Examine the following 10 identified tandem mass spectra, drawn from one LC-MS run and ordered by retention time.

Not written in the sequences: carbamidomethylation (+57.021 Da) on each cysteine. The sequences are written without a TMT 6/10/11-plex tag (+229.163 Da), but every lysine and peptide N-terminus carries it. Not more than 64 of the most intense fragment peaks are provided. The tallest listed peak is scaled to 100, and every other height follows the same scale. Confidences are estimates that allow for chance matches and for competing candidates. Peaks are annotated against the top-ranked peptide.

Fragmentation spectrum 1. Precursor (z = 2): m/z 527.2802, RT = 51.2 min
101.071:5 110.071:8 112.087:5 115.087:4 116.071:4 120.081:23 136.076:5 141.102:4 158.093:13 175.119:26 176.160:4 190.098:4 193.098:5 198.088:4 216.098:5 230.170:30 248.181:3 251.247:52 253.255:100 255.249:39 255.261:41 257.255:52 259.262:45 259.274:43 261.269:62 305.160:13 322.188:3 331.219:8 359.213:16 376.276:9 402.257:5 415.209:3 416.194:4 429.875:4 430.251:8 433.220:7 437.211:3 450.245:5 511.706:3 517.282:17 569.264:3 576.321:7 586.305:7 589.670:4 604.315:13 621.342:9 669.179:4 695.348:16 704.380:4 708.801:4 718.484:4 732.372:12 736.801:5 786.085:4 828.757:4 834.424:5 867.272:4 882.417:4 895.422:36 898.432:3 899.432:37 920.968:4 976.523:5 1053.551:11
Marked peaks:
  175.119 y1 +R
  322.188 y2 +F
  450.245 y3 +Q
  695.348 y6 +ASS
  359.213 b1 +E
  430.251 b2 +A
  517.282 b3 +S
  604.315 b4 +S
  732.372 b5 +Q
  158.093 y1-NH3
  305.160 y2-NH3
  433.220 y3-NH3
  586.305 b4-H2O
  331.219 a1
  402.257 a2
  576.321 a4
  704.380 a5
  1053.551 p
  101.071 imm(Q)
  112.087 imm(R-NH3)
  120.081 imm(F)
  230.170 intact tag
Top hit: EASSQFR
Chance of being right: 0.99
Modified residues: only the fixed ones
Molecular formula: C42[13C]4H73N12[15N]O15
Calculated mass: 1052.5454 Da
Stretches of unproven order: none

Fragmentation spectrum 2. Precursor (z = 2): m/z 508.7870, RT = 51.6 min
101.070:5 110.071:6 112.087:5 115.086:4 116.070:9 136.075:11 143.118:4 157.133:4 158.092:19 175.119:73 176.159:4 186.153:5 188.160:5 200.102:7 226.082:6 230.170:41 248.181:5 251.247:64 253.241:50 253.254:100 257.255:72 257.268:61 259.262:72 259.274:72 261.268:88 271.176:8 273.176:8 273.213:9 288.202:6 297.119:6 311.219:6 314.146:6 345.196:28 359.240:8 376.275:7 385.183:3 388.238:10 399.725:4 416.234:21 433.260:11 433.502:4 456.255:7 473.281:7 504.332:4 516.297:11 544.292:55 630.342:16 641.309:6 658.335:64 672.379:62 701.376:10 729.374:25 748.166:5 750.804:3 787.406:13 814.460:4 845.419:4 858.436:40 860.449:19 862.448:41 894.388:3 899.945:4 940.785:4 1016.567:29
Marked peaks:
  175.119 y1 +R
  288.202 y2 +L
  359.240 y3 +A
  473.281 y4 +N
  672.379 y6 +AQ
  345.196 b1 +D
  416.234 b2 +A
  544.292 b3 +Q
  658.335 b4 +N
  729.374 b5 +A
  158.092 y1-NH3
  271.176 y2-NH3
  456.255 y4-NH3
  641.309 b4-NH3
  388.238 a2
  516.297 a3
  630.342 a4
  701.376 a5
  1016.567 p
  314.146 internal AQN
  385.183 internal AQNA
  101.070 imm(Q)
  112.087 imm(R-NH3)
  230.170 intact tag
Top hit: DAQNALR
Chance of being right: 0.95
Modified residues: only the fixed ones
Molecular formula: C39[13C]4H74N13[15N]O14
Calculated mass: 1015.5613 Da
Stretches of unproven order: none

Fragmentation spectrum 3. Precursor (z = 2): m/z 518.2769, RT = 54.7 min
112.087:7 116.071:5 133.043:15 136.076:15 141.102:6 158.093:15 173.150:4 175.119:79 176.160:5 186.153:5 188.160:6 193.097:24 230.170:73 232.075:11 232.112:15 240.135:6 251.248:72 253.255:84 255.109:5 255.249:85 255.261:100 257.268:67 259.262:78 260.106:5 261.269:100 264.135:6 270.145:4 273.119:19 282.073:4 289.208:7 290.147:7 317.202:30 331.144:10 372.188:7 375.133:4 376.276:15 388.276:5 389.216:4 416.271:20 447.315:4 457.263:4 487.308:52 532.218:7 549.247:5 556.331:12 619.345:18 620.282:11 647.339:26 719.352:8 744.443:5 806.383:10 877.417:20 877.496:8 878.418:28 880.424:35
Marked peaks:
  175.119 y1 +R
  290.147 y2 +D
  389.216 y3 +V
  549.247 y4 +C
  620.282 y5 +A
  719.352 y6 +V
  317.202 b1 +S
  416.271 b2 +V
  487.308 b3 +A
  647.339 b4 +C
  158.093 y1-NH3
  273.119 y2-NH3
  372.188 y3-NH3
  532.218 y4-NH3
  289.208 a1
  388.276 a2
  619.345 a4
  331.144 internal VAC
  375.133 internal CVD
  112.087 imm(R-NH3)
  133.043 imm(C(cam))
  230.170 intact tag
Top hit: SVACVDR
Chance of being right: 0.99
Modified residues: only the fixed ones
Molecular formula: C39[13C]4H75N12[15N]O14S
Calculated mass: 1034.5382 Da
Stretches of unproven order: none

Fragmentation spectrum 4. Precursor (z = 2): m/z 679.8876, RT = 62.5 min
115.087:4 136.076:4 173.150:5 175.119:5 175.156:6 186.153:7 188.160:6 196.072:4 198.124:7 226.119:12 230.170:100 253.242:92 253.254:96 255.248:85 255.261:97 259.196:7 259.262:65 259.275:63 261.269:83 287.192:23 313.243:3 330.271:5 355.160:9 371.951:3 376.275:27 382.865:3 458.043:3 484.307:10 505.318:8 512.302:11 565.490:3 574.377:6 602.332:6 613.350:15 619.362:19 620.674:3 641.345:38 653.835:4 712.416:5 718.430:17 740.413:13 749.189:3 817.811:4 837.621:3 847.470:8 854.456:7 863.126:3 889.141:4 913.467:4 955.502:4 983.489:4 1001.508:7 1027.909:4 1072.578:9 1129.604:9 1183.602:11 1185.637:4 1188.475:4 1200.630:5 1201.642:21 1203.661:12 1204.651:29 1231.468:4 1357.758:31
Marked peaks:
  376.275 y1 +K
  505.318 y2 +E
  619.362 y3 +N
  718.430 y4 +V
  847.470 y5 +E
  1072.578 y7 +PQ
  287.192 b1 +G
  512.302 b3 +PQ
  641.345 b4 +E
  740.413 b5 +V
  854.456 b6 +N
  602.332 y3-NH3
  259.196 a1
  484.307 a3
  613.350 a4
  712.416 a5
  230.170 intact tag
Top hit: GPQEVNEK
Chance of being right: 0.99
Modified residues: only the fixed ones
Molecular formula: C53[13C]8H101N13[15N]2O19
Calculated mass: 1357.7607 Da
Stretches of unproven order: P2-Q3

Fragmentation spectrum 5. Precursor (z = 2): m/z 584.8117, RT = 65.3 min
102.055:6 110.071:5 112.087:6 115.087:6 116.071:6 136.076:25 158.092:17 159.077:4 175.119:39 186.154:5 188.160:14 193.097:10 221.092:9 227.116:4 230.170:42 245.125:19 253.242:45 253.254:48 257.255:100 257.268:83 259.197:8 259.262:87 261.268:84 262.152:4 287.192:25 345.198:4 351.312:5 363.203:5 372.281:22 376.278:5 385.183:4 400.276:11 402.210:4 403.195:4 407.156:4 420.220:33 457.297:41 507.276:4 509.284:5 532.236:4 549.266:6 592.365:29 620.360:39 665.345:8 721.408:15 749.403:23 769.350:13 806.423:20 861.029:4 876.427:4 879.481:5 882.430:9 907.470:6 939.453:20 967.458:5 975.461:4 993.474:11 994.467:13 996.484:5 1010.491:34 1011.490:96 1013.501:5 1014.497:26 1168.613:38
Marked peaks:
  175.119 y1 +R
  262.152 y2 +S
  363.203 y3 +T
  420.220 y4 +G
  549.266 y5 +E
  769.350 y7 +GY
  385.183 y7^2
  882.430 y8 +I
  287.192 b1 +G
  400.276 b2 +I
  457.297 b3 +G
  620.360 b4 +Y
  749.403 b5 +E
  806.423 b6 +G
  907.470 b7 +T
  158.092 y1-NH3
  245.125 y2-NH3
  402.210 y4-H2O
  403.195 y4-NH3
  532.236 y5-NH3
  259.197 a1
  372.281 a2
  592.365 a4
  721.408 a5
  879.481 a7
  1168.613 p
  407.156 internal GYEG
  102.055 imm(E)
  112.087 imm(R-NH3)
  136.076 imm(Y)
  230.170 intact tag
Top hit: GIGYEGTSR
Chance of being right: 0.99
Modified residues: only the fixed ones
Molecular formula: C47[13C]4H82N13[15N]O17
Calculated mass: 1167.6087 Da
Stretches of unproven order: none

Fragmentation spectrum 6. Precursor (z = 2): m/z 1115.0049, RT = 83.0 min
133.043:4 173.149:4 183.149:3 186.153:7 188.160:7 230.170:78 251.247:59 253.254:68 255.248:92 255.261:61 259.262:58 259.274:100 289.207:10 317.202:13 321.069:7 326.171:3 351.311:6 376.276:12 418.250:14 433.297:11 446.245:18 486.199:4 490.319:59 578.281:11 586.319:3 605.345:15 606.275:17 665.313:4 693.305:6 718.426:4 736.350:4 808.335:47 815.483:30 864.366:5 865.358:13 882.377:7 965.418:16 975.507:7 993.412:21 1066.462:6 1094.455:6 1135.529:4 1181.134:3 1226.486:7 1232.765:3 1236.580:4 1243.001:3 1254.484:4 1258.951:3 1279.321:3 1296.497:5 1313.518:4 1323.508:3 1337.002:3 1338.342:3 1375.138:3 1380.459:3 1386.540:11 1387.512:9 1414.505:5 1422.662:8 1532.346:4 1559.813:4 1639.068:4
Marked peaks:
  376.276 y1 +K
  433.297 y2 +G
  490.319 y3 +G
  605.345 y4 +D
  718.426 y5 +L
  815.483 y6 +P
  975.507 y7 +C
  1135.529 y8 +C
  1236.580 y9 +T
  317.202 b1 +S
  446.245 b2 +E
  606.275 b3 +C
  693.305 b4 +S
  808.335 b5 +D
  865.358 b6 +G
  993.412 b7 +Q
  1094.455 b8 +T
  1254.484 b9 +C
  1414.505 b10 +C
  289.207 a1
  418.250 a2
  578.281 a3
  665.313 a4
  965.418 a7
  1066.462 a8
  326.171 internal PLD
  486.199 internal CPLD
  133.043 imm(C(cam))
  230.170 intact tag
Top hit: SECSDGQTCCPLDGGK
Chance of being right: 0.99
Modified residues: only the fixed ones
Molecular formula: C82[13C]8H147N23[15N]2O34S3
Calculated mass: 2227.9913 Da
Stretches of unproven order: none

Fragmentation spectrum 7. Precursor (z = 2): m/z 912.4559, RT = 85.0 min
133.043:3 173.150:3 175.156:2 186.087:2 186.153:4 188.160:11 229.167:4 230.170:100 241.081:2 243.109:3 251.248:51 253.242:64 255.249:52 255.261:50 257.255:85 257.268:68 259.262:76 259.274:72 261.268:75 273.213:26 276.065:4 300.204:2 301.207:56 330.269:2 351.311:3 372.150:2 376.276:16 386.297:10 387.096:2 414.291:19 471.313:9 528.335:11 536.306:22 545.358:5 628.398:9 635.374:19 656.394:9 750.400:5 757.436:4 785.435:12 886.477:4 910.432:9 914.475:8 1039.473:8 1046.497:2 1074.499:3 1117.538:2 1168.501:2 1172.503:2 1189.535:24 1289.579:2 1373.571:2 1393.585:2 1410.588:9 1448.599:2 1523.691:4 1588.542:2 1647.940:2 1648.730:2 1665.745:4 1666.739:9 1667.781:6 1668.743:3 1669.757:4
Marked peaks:
  376.276 y1 +K
  536.306 y2 +C
  635.374 y3 +V
  750.400 y4 +D
  910.432 y5 +C
  1039.473 y6 +E
  1523.691 y11
  301.207 b1 +A
  414.291 b2 +I
  471.313 b3 +G
  528.335 b4 +G
  656.394 b5 +Q
  785.435 b6 +E
  914.475 b7 +E
  1074.499 b8 +C
  1189.535 b9 +D
  1393.585 y10-NH3
  1172.503 b9-NH3
  273.213 a1
  386.297 a2
  628.398 a5
  757.436 a6
  886.477 a7
  243.109 internal GGQ
  372.150 internal GGQE
  133.043 imm(C(cam))
  230.170 intact tag
Top hit: AIGGQEECDVCK
Chance of being right: 0.99
Modified residues: only the fixed ones
Molecular formula: C69[13C]8H128N18[15N]2O26S2
Calculated mass: 1822.8959 Da
Stretches of unproven order: none

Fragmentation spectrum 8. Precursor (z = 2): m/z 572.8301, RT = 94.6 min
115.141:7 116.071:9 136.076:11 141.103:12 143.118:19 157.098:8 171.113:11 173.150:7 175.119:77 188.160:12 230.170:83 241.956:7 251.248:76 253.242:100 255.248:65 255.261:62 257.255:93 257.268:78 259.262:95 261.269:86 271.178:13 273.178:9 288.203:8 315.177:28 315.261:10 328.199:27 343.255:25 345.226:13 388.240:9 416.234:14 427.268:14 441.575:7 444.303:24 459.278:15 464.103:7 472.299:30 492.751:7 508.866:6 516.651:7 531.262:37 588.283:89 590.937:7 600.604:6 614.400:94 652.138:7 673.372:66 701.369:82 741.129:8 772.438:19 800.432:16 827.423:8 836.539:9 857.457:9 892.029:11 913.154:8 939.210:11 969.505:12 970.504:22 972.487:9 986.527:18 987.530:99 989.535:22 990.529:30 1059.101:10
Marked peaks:
  175.119 y1 +R
  288.203 y2 +L
  345.226 y3 +G
  614.400 y6 +GLV
  416.234 b2 +GE
  531.262 b3 +D
  588.283 b4 +G
  701.369 b5 +L
  800.432 b6 +V
  857.457 b7 +G
  271.178 y2-NH3
  328.199 y3-NH3
  427.268 y4-NH3
  388.240 a2
  673.372 a5
  772.438 a6
  230.170 intact tag
Top hit: GEDGLVGLR
Chance of being right: 0.99
Modified residues: only the fixed ones
Molecular formula: C46[13C]4H86N13[15N]O16
Calculated mass: 1143.6451 Da
Stretches of unproven order: G1-E2

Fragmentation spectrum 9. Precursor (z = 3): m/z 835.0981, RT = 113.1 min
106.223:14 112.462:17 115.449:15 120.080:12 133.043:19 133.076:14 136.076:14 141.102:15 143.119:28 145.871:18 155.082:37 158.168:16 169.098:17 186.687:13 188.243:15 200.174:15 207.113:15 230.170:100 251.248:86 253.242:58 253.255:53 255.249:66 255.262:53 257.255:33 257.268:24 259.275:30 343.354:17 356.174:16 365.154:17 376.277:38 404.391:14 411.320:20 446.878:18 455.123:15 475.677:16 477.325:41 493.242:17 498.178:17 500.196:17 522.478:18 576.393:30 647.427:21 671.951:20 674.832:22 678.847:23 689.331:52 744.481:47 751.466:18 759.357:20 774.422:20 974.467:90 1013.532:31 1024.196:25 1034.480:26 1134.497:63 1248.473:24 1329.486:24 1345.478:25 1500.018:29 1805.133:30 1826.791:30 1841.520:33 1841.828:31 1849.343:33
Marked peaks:
  376.277 y1 +K
  477.325 y2 +T
  576.393 y3 +V
  647.427 y4 +A
  744.481 y5 +P
  689.331 b4
  974.467 b7 +LGD
  1134.497 b8 +C
  133.043 imm(C(cam))
  230.170 intact tag
Top hit: SENELGDCPGVVTGDPAVTK
Chance of being right: 0.90
Modified residues: only the fixed ones
Molecular formula: C100[13C]8H177N25[15N]2O38S
Calculated mass: 2502.2678 Da
Stretches of unproven order: S1-E4, L5-D7, P9-D15

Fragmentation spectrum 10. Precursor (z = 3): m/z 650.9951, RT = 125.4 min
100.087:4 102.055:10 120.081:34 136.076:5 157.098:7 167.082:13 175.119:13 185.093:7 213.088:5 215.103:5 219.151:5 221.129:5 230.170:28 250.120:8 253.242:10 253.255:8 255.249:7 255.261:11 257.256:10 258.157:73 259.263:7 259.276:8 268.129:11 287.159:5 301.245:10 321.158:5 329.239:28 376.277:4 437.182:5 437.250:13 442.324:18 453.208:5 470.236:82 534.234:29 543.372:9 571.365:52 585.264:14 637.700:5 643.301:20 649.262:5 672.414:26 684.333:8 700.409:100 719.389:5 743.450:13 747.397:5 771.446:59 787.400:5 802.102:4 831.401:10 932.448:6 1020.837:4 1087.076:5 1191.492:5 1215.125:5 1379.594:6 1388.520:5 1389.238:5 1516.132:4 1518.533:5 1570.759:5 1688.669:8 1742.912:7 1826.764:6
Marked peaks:
  175.119 y1 +R
  437.182 y3 +DM[+15.9949]
  534.234 y4 +P
  649.262 y5 +D
  329.239 b1 +V
  442.324 b2 +I
  571.365 b3 +E
  700.409 b4 +E
  771.446 b5 +A
  258.157 y2-CH4SO
  470.236 y4-CH4SO
  585.264 y5-CH4SO
  684.333 y6-CH4SO
  831.401 y7-CH4SO
  932.448 y8-CH4SO
  301.245 a1
  543.372 a3
  672.414 a4
  743.450 a5
  102.055 imm(E)
  120.081 imm(F)
  230.170 intact tag
Top hit: VIEEAPSTFVDPDM[+15.9949]R
Chance of being right: 0.99
Modified residues: oxidation on M14
Molecular formula: C82[13C]4H136N19[15N]O29S
Calculated mass: 1949.9607 Da
Stretches of unproven order: P6-V10, D13-M14

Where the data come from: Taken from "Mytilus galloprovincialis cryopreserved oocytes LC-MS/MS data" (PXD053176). In terms of species, the sample is from Mytilus galloprovincialis. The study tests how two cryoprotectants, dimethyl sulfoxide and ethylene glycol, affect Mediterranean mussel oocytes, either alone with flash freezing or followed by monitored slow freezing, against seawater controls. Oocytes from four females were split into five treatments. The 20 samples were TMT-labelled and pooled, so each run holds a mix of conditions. Experimental condition: material: oocytes; multiplexed conditions: seawater control, DMSO 1.5 M, ethylene glycol 1.5 M, each cryoprotectant with flash freezing or monitored slow freezing; fraction: 2. The digesting enzyme was trypsin. Instrument = LTQ Orbitrap Elite.